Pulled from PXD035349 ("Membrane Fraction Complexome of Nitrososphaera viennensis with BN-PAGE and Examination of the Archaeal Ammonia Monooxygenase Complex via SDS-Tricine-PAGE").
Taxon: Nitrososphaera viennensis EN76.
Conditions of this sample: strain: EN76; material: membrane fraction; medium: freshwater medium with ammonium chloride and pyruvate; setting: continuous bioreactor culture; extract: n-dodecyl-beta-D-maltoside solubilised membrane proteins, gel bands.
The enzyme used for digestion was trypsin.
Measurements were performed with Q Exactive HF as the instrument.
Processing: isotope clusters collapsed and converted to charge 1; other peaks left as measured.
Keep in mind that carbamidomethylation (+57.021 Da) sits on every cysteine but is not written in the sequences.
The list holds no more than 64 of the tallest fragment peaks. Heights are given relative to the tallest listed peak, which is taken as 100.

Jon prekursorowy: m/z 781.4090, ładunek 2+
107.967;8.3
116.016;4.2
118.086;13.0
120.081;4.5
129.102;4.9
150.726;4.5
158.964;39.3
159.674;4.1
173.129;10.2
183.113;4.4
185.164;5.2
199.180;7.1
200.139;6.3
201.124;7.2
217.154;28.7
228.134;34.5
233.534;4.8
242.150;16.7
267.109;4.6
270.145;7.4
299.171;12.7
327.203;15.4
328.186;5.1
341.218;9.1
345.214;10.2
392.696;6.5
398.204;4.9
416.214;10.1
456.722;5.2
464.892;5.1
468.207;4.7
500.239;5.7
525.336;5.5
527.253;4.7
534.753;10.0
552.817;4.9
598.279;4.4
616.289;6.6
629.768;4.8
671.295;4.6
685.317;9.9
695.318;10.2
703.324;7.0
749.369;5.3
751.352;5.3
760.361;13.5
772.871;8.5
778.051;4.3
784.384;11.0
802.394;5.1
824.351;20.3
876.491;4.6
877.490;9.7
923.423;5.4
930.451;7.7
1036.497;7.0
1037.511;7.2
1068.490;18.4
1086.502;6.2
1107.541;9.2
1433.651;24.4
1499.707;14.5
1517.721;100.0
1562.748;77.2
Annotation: 118.09 y1+; 217.15 y2+; 345.21 y3+; 228.13 b2+; 299.17 b3+; 616.29 b6+; 703.32 b7+; 802.39 b8+; 930.45 b9+; 327.20 y3-H2O+; 328.19 y3-NH3+; 598.28 b6-H2O+; 685.32 b7-H2O+; 784.38 b8-H2O+; 1086.50 b11-H2O+; 200.14 a2+; 341.22 int IQV; 416.21 int QSSI
Assignment: INATSESVQSSIQVV [very high, 99%]
Mods: none | Formula: C65H112N18O26 | Monoisotopic mass: 1560.7995 Da | Intensity explained: 27% | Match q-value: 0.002 | Protein match: Uncharacterized protein (NVIE_028080, A0A060HKP0) | Residues: 419-433 | Observed mass: 1560.803 Da | Cleavage: one end was not made by the enzyme | Stretches of unproven order: I1-N2, T4-E6, S10-I12